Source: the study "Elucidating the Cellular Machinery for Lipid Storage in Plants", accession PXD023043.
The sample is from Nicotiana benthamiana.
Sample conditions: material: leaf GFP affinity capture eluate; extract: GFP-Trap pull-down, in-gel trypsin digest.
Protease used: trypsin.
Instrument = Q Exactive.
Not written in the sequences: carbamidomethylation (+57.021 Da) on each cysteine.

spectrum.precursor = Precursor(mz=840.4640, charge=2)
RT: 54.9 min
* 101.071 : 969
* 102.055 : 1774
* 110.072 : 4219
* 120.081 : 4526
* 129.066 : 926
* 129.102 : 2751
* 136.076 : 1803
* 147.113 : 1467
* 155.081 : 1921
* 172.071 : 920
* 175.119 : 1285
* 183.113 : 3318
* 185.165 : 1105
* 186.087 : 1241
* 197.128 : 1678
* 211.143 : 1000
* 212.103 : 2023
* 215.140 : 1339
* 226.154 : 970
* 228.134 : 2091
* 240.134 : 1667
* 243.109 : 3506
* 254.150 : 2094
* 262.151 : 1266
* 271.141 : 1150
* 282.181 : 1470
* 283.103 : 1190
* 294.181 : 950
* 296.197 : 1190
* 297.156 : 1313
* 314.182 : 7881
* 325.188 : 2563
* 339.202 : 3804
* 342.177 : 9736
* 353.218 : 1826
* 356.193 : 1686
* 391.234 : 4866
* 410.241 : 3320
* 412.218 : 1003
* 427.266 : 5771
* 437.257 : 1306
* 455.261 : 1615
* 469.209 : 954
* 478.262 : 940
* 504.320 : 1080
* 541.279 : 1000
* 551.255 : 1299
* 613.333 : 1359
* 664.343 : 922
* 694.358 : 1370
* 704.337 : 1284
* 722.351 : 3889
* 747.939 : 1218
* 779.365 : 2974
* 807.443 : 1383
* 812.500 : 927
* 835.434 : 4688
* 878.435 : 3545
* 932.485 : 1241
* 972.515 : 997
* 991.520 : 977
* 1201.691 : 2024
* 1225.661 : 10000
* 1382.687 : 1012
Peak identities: {"1225.66": "y11", "342.18": "b5", "314.18": "a5", "427.27": "a6", "391.23": "y3", "120.08": "immonium F", "339.20": "internal-GAIP", "129.10": "y1-H2O", "325.19": "internal-PGVA", "254.15": "internal-PGV", "228.13": "internal-VGA", "136.08": "immonium Y", "455.26": "b6", "282.18": "internal-AIP", "147.11": "y1", "613.33": "y11++", "271.14": "b4", "504.32": "y4", "412.22": "internal-PGVAS", "972.52": "y8", "469.21": "internal-ASFY", "294.18": "y2"}
Leading candidate: GGVGAIPGVASFYIPFK (confidence 0.99)
Monoisotopic mass: 1678.9083 Da | Error: +3.1 ppm | Share of listed intensity explained: 49% | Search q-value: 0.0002